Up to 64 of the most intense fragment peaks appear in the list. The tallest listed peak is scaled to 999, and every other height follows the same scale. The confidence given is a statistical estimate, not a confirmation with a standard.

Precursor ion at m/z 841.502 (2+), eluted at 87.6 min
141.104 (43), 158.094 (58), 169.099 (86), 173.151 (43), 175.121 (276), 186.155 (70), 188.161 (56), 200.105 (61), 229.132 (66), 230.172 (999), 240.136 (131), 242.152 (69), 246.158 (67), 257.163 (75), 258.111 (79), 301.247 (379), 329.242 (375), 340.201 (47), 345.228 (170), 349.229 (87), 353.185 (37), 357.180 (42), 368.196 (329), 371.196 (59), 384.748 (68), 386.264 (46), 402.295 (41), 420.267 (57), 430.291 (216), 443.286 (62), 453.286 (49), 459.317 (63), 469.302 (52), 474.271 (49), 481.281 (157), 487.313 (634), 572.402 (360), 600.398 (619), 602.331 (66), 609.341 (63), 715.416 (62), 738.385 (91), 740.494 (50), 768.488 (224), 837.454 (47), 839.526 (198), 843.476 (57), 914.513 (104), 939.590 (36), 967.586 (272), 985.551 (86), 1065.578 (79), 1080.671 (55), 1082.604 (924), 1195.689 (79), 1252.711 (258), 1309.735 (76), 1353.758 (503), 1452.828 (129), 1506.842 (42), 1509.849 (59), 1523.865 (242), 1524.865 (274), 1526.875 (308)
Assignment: [+229.1629]-VTGLPAAQIQEVAR, probability 99%
Modifications: a TMT 6/10/11-plex tag on the N-terminus
Matched intensity: 82%
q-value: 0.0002
Organism: Desulfitobacterium hafniense
Neutral mass: 1680.989 Da
Order not shown by the fragments: none
Assignments: 141.104 internal PA-CO, 158.094 y_1-NH3, 169.099 internal PA, 175.121 y_1, 200.105 internal AQ, 229.132 y_2-NH3, 230.172 cleaved tag, 240.136 internal PAA, 242.152 internal QI, 246.158 y_2, 258.111 internal QE, 301.247 a_1, 329.242 b_1, 345.228 y_3, 353.185 internal IQE-H2O, 357.180 internal QEV, 368.196 internal PAAQ, 371.196 internal IQE, 402.295 a_2, 430.291 b_2, 459.317 a_3, 469.302 b_3-H2O, 474.271 y_4, 481.281 internal PAAQI, 487.313 b_3, 572.402 a_4, 600.398 b_4, 602.331 y_5, 609.341 internal PAAQIQ, 715.416 y_6, 740.494 a_6, 768.488 b_6, 839.526 b_7, 843.476 y_7, 914.513 y_8, 939.590 a_8, 967.586 b_8, 985.551 y_9, 1065.578 y_10-NH3, 1080.671 b_9, 1082.604 y_10, 1195.689 y_11, 1252.711 y_12, 1353.758 y_13

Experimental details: The sample originates from Desulfitobacterium hafniense DCB-2. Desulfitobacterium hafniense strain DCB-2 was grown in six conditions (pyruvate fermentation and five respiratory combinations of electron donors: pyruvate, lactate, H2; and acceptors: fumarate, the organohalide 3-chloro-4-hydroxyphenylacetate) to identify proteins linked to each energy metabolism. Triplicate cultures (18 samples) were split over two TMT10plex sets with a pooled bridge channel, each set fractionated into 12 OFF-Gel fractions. The sample: strain: DCB-2; material: cells; extract: OFF-Gel peptide fraction; fraction: 07. The enzyme used for digestion was trypsin. Acquired on Orbitrap Fusion Lumos with HCD.